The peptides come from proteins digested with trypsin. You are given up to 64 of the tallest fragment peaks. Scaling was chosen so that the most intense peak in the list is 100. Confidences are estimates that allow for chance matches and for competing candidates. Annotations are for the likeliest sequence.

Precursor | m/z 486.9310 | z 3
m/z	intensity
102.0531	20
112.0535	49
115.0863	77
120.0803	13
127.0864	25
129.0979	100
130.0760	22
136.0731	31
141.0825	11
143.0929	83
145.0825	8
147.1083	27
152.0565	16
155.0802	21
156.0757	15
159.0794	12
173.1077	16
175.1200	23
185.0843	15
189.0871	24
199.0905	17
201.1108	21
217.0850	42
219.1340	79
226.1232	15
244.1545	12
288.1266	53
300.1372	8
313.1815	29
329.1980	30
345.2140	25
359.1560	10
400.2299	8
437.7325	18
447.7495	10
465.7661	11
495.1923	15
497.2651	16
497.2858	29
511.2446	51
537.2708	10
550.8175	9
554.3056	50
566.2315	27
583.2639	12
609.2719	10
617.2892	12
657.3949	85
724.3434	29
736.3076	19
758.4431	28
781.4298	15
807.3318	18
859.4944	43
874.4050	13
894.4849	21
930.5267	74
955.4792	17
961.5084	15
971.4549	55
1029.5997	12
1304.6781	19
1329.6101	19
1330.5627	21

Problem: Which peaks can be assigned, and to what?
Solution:
115.0863  a2
173.1077  y3^2+
329.1980  y6^2+
345.2140  y3
359.1560  b4
465.7661  y9^2+
511.2446  b6-18
550.8175  y11^2+
657.3949  y6
758.4431  y7
859.4944  y8
930.5267  y9
1029.5997  y10

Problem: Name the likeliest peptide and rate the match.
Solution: AASEAVATTPSKPTK
Confidence: 0.99